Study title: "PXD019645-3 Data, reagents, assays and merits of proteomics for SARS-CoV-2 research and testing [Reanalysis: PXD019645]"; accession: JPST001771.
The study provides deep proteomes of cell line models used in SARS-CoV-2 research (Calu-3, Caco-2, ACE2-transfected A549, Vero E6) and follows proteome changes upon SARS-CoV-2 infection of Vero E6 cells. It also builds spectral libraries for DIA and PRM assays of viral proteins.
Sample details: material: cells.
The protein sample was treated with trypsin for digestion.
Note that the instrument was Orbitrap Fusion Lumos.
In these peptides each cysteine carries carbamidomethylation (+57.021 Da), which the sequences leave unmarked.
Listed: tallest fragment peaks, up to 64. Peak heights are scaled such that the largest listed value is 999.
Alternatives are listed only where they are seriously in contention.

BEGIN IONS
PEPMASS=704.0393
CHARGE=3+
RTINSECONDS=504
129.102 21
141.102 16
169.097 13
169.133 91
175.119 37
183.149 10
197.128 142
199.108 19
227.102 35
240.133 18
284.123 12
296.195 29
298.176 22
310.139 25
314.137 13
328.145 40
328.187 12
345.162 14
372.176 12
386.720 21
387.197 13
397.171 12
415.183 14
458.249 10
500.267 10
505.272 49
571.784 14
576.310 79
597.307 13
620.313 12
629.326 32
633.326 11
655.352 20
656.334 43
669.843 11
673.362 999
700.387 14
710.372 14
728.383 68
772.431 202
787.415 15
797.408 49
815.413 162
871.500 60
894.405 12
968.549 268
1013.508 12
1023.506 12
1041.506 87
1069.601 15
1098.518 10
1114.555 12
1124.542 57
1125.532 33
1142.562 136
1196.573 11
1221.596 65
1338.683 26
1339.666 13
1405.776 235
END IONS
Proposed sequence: KELEEVSPETPVVPATTQR
Confidence: confident, 99%
Modifications: none | Mass error: +0.3 ppm | Intensity explained: 85% | Bonds covered: 11 of 18 | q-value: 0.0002 | Observed mass: 2109.096 Da | Residues whose order the peaks leave open: K1-E4, E5-V6, P8-E9, T16-Q18
Ions assigned:
int. PA-CO 141.102
int. PA 169.097
int. PV-CO 169.133
y1 175.119
int. PV 197.128
int. TP 199.108
int. PE 227.102
b2-H2O 240.133
int. PVV 296.195
int. TPV 298.176
int. SPE 314.137
int. ELE 372.176
y7^2+ 386.720
y3-NH3 387.197
int. SPET 415.183
b4 500.267
y4 505.272
b10^2+ 571.784
y5 576.310
b11^2+ 620.313
y6-H2O 655.352
y6-NH3 656.334
b12^2+ 669.843
y6 673.362
a6 700.387
b6-H2O 710.372
b6 728.383
y7 772.431
a7 787.415
b7-H2O 797.408
b7 815.413
y8 871.500
y9 968.549
b9-H2O 1023.506
b9 1041.506
y10 1069.601
b10-H2O 1124.542
b10-NH3 1125.532
b10 1142.562
b11-H2O 1221.596
b12 1338.683